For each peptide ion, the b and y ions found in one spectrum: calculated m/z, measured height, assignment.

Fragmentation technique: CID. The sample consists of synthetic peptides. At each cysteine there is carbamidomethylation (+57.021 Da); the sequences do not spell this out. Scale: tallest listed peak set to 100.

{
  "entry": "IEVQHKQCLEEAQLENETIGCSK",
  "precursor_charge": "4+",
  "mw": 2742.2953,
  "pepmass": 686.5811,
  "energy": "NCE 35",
  "mz": [226.102, 234.145, 243.134, 282.644, 333.168, 394.175, 451.197, 454.711, 489.242, 512.256, 519.232, 531.928, 564.281, 568.798, 569.623, 575.774, 607.320, 612.637, 633.319, 639.803, 665.329, 675.322, 693.665, 697.840, 713.002, 733.359, 765.042, 784.050, 794.371, 797.388, 837.393, 853.930, 860.907, 866.404, 908.414, 918.451, 975.473, 1037.457, 1039.994, 1090.518, 1150.541],
  "ab": [2, 3, 3, 1, 3, 8, 57, 5, 3, 2, 2, 19, 35, 1, 16, 6, 5, 46, 3, 1, 37, 3, 32, 5, 8, 8, 21, 15, 10, 100, 11, 51, 3, 5, 23, 59, 12, 4, 15, 9, 2],
  "label": ["y4²⁺", "y2", "b2", "y5²⁺", "y6²⁺", "y3", "y4", "y8²⁺", "b12³⁺", "b8²⁺", "y9²⁺", "b13³⁺", "y5", "b9²⁺", "b14³⁺", "y10²⁺", "b5", "b15³⁺", "b10²⁺", "y11²⁺", "y6", "y12²⁺", "b17³⁺", "b11²⁺", "y18³⁺", "b12²⁺", "b19³⁺", "b20³⁺", "y7", "b13²⁺", "b21³⁺", "b14²⁺", "y15²⁺", "b22³⁺", "y8", "b15²⁺", "b16²⁺", "y9", "b17²⁺", "b18²⁺", "y10"]
}

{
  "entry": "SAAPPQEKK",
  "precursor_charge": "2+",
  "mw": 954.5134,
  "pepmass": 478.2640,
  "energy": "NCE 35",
  "mz": [147.113, 159.076, 230.114, 275.208, 315.184, 327.166, 363.711, 399.229, 404.250, 405.211, 424.219, 434.748, 532.309, 552.278, 629.362, 681.320, 726.414, 797.452, 809.415],
  "ab": [4, 14, 13, 17, 2, 2, 100, 64, 4, 2, 5, 33, 4, 6, 15, 15, 74, 10, 2],
  "label": ["y1", "b2", "b3", "y2", "y5²⁺", "b4", "y6²⁺", "y7²⁺", "y3", "b8²⁺", "b5", "y8²⁺", "y4", "b6", "y5", "b7", "y6", "y7", "b8"]
}

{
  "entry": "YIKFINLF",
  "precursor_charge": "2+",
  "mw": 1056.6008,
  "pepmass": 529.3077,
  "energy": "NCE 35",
  "mz": [166.086, 277.155, 279.170, 390.226, 391.234, 393.213, 405.250, 446.768, 447.776, 552.318, 653.366, 665.402, 779.445, 781.461, 892.529, 894.545],
  "ab": [22, 39, 13, 8, 2, 18, 8, 79, 3, 2, 10, 22, 27, 100, 65, 3],
  "label": ["y1", "b2", "y2", "b6²⁺", "y6²⁺", "y3", "b3", "b7²⁺", "y7²⁺", "b4", "y5", "b5", "b6", "y6", "b7", "y7"]
}

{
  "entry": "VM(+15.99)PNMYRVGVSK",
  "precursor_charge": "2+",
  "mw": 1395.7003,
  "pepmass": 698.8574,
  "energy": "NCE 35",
  "mz": [234.145, 247.111, 390.235, 489.303, 527.279, 575.805, 589.247, 625.805, 645.404, 649.323, 808.468, 908.412, 939.508, 1007.480, 1150.604, 1163.570, 1250.602],
  "ab": [2, 5, 2, 3, 2, 100, 1, 2, 5, 9, 5, 3, 3, 2, 51, 5, 1],
  "label": ["y2", "b2", "y4", "y5", "y9²⁺", "y10²⁺", "b5", "b11²⁺", "y6", "y11²⁺", "y7", "b7", "y8", "b8", "y10", "b10", "b11"]
}

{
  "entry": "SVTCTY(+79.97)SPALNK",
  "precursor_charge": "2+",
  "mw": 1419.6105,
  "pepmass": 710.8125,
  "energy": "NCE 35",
  "mz": [261.156, 288.155, 374.240, 448.186, 542.330, 549.234, 567.238, 617.762, 629.362, 667.297, 792.263, 872.391, 879.295, 973.439, 1047.385, 1133.470, 1160.469, 1234.517, 1274.512],
  "ab": [7, 5, 5, 2, 13, 3, 19, 100, 15, 1, 4, 19, 6, 22, 5, 8, 9, 5, 3],
  "label": ["y2", "b3", "y3", "b4", "y5", "b5", "y9²⁺", "y10²⁺", "y6", "y11²⁺", "b6", "y7", "b7", "y8", "b9", "y9", "b10", "y10", "b11"]
}

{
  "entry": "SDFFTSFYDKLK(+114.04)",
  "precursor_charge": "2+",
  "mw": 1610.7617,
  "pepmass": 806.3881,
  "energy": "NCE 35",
  "mz": [261.156, 350.135, 374.240, 497.203, 502.335, 507.766, 558.290, 598.251, 617.362, 631.824, 685.283, 705.359, 762.872, 780.425, 832.351, 927.493, 995.415, 1014.525, 1110.442, 1115.573, 1238.536, 1262.642, 1351.620],
  "ab": [36, 23, 21, 11, 33, 1, 2, 19, 48, 11, 12, 39, 10, 100, 17, 64, 16, 94, 13, 72, 14, 17, 84],
  "label": ["y1", "b3", "y2", "b4", "y3", "y7²⁺", "y8²⁺", "b5", "y4", "y9²⁺", "b6", "y10²⁺", "y11²⁺", "y5", "b7", "y6", "b8", "y7", "b9", "y8", "b10", "y9", "b11"]
}

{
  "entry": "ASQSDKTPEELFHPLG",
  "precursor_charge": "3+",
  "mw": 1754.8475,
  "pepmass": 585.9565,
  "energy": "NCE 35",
  "mz": [212.121, 286.176, 287.135, 342.197, 359.672, 374.167, 406.719, 423.235, 471.240, 472.720, 489.194, 519.766, 537.241, 570.303, 593.783, 617.289, 634.338, 667.317, 683.388, 691.851, 718.337, 735.847, 784.373, 799.396, 812.430, 815.389, 840.915, 842.912, 941.473, 944.432, 1038.526, 1073.475],
  "ab": [1, 9, 3, 4, 2, 4, 2, 7, 3, 10, 5, 34, 18, 37, 2, 3, 8, 4, 17, 23, 21, 100, 2, 28, 13, 1, 3, 5, 3, 4, 3, 2],
  "label": ["y4²⁺", "y3", "b3", "y6²⁺", "b7²⁺", "b4", "y7²⁺", "y4", "y8²⁺", "b9²⁺", "b5", "y9²⁺", "b10²⁺", "y5", "b11²⁺", "b6", "y11²⁺", "b12²⁺", "y6", "y12²⁺", "b7", "b13²⁺", "b14²⁺", "y14²⁺", "y7", "b8", "b15²⁺", "y15²⁺", "y8", "b9", "y9", "b10"]
}